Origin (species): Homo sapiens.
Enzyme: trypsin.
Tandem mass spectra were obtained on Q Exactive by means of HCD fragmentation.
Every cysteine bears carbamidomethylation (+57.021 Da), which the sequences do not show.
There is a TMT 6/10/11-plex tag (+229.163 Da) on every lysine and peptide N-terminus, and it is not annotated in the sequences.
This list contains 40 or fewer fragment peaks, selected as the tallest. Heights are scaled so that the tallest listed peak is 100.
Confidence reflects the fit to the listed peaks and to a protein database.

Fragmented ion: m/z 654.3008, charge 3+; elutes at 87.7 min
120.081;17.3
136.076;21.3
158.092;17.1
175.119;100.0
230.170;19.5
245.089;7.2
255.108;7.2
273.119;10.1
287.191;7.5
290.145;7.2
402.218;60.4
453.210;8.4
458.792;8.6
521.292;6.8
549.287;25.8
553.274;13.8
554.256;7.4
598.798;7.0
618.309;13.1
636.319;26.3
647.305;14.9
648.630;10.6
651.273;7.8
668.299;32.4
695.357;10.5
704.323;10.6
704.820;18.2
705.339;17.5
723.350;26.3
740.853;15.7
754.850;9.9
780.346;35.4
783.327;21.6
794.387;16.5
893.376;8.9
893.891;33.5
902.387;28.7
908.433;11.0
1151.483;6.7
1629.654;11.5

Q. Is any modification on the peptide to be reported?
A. Yes. What should be reported: deamidation on N14.

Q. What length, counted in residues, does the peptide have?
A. 15 residues long.

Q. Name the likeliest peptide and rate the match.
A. GDFSSANNRDNTYN[Deamidated]R
Match probability: 99%

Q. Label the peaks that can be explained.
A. 175.119 is y1, 290.145 is y2, 453.210 is y3, 554.256 is y4, 668.299 is y5, 783.327 is y6, 780.346 is y13^2+, 287.191 is b1, 402.218 is b2, 549.287 is b3, 636.319 is b4, 723.350 is b5, 794.387 is b6, 908.433 is b7, 647.305 is b10^2+, 704.323 is b11^2+, 754.850 is b12^2+, 893.891 is b14^2+, 158.092 is y1-NH3, 273.119 is y2-NH3, 651.273 is y5-NH3, 618.309 is b4-H2O, 705.339 is b5-H2O, 521.292 is a3, 695.357 is a5, 648.630 is prec-NH3^3+, 120.081 is F immonium, 136.076 is Y immonium, 230.170 is intact tag

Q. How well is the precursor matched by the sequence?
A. Calc. m/z 654.3031, error -3.5 ppm.

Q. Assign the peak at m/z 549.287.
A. m/z 549.287, ion b3, the first 3 residues (GDF), charge 1+.

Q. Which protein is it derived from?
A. Fibrinogen alpha chain (FGA, P02671), residues 115 to 129.